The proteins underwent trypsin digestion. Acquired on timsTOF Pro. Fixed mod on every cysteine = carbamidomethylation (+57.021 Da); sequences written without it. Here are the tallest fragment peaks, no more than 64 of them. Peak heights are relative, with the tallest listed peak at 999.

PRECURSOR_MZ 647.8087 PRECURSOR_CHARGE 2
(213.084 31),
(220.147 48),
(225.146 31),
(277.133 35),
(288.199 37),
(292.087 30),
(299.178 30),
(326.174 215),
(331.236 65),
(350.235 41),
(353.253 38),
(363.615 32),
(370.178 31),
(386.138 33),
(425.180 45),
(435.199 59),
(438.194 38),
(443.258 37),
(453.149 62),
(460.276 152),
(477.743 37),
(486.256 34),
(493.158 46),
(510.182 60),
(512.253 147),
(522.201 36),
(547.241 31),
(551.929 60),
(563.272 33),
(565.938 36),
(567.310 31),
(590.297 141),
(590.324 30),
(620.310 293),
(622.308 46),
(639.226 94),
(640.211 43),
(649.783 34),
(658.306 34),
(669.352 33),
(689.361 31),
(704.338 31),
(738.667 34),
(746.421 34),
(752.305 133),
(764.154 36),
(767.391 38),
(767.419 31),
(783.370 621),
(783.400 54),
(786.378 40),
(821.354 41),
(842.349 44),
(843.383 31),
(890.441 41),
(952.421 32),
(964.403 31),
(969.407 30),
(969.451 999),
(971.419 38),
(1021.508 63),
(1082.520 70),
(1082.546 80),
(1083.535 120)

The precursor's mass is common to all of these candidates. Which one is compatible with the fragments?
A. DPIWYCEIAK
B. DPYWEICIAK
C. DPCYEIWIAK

Candidate A. Matched b and y ions by option: 11 for A, 5 for B and 5 for C.

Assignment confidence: 99%
Identified fragments: 213.084 is b2 | 326.174 is b3 | 331.236 is y3 | 443.258 is y4-NH3 | 453.149 is int. YCE | 460.276 is y4 | 510.182 is int. WYC | 512.253 is b4 | 590.297 is y9++ | 620.310 is y5 | 639.226 is int. WYCE | 783.370 is y6 | 952.421 is y7-NH3 | 964.403 is b7 | 969.451 is y7 | 1082.546 is y8